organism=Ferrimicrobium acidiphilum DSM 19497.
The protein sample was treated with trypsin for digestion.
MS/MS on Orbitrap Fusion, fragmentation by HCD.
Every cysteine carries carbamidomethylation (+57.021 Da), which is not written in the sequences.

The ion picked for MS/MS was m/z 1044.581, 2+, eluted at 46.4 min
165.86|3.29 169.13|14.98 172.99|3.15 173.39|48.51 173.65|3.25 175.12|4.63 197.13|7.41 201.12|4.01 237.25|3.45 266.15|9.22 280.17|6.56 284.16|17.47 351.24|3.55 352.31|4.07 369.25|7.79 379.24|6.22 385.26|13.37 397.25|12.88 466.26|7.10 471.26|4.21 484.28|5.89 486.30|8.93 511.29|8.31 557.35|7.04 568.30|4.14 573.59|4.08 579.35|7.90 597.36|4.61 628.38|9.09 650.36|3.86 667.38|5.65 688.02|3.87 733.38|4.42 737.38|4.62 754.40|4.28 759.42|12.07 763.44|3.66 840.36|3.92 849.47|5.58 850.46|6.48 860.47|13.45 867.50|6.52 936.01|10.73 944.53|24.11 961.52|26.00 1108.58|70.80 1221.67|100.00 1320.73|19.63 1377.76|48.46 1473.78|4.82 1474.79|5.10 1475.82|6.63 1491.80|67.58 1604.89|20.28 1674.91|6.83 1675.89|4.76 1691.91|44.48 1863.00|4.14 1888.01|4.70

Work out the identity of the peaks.
169.13 -> int PV-28, 175.12 -> y1, 197.13 -> int PV, 201.12 -> b2, 266.15 -> int SPV-18, 280.17 -> b3-18, 284.16 -> int SPV, 369.25 -> a4, 379.24 -> b4-18, 385.26 -> y3, 397.25 -> b4, 466.26 -> b5-18, 484.28 -> b5, 486.30 -> y4, 511.29 -> int PVSLN, 557.35 -> y5, 579.35 -> b6-18, 597.36 -> b6, 628.38 -> y6, 759.42 -> y7, 850.46 -> b9-17, 860.47 -> y8, 867.50 -> b9, 936.01 -> y18-17^2, 944.53 -> y18^2, 961.52 -> y9, 1108.58 -> y10, 1221.67 -> y11, 1320.73 -> y12, 1377.76 -> y13, 1473.78 -> y14-18, 1474.79 -> y14-17, 1491.80 -> y14, 1604.89 -> y15, 1691.91 -> y16

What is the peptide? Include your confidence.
{"LSPVSLNGVIFTTMAATPLR": "confident, 99%"}

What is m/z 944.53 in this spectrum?
The m/z 944.53 peak is y18^2, meaning the last 18 residues (PVSLNGVIFTTMAATPLR), charge 2+.